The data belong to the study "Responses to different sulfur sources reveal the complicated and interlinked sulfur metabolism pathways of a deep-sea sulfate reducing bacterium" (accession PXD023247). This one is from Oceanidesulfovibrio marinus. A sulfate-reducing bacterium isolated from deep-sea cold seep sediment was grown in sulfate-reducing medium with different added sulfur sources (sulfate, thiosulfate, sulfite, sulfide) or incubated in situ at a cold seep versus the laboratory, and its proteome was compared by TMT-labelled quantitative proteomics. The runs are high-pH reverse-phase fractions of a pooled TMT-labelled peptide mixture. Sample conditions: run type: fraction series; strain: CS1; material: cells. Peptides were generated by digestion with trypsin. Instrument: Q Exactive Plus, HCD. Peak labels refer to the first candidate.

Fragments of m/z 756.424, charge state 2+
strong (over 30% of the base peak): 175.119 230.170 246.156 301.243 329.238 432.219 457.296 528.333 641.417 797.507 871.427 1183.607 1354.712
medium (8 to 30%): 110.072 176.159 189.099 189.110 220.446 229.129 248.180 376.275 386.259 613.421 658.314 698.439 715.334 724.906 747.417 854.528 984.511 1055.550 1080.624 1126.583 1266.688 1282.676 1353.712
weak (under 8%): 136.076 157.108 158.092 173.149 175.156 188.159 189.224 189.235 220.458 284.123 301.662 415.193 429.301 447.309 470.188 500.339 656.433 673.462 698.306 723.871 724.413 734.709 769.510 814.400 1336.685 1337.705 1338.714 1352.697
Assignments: y1 = 175.119; y2 = 246.156; y4 = 432.219; y6 = 658.314; y7 = 715.334; y8 = 814.400; y9 = 871.427; y10 = 984.511; y11 = 1055.550; y12 = 1126.583; y13 = 1183.607; b1 = 329.238; b2 = 386.259; b3 = 457.296; b4 = 528.333; b5 = 641.417; b6 = 698.439; b7 = 797.507; b8 = 854.528; b10 = 1080.624; b12 = 1266.688; y1-H2O = 157.108; y1-NH3 = 158.092; y2-NH3 = 229.129; y4-NH3 = 415.193; y7-NH3 = 698.306; a1 = 301.243; a3 = 429.301; a4 = 500.339; a5 = 613.421; a7 = 769.510; p-H2O++ = 747.417; internal GPE = 284.123; whole tag = 230.170
Proposed peptide: [+229.1629]-VGAAIGVGPEGEAR, probability 0.99
Chemical formula: C62[13C]4H111N18[15N]O21
Monoisotopic mass: 1510.8306 Da
Intensity explained: 76%
Bonds covered: 11 of 13
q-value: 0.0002
Protein match: Inosine-5'-monophosphate dehydrogenase (guaB, A0A6P1ZEJ9)
Protein positions: 218-231
Measured neutral mass: 1510.833 Da